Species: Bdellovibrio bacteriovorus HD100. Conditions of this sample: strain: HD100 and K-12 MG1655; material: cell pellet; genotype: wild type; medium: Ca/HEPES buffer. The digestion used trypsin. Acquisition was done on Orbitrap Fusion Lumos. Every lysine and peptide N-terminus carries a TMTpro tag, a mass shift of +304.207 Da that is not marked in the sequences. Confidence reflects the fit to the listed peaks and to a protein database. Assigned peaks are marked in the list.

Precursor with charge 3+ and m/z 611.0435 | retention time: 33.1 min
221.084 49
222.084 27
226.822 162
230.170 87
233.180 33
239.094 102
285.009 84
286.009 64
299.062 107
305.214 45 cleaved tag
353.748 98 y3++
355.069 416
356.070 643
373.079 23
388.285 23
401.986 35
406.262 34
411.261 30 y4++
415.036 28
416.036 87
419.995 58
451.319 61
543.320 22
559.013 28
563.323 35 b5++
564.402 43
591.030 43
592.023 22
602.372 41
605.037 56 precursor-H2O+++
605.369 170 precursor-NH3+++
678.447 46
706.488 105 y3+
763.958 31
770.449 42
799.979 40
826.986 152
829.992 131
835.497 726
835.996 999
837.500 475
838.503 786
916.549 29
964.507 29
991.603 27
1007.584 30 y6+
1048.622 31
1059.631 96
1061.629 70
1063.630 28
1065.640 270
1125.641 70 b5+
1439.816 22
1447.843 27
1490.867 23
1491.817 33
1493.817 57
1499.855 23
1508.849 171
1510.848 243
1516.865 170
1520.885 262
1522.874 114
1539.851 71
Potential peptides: {"SKGEDKVR": 0.85}
Modified residues: only the fixed ones
Formula: C61[13C]21H142N16[15N]6O23
Matched intensity: 8%
Cleavages seen: 3 of 7
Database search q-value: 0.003
Precursor neutral mass: 1830.109 Da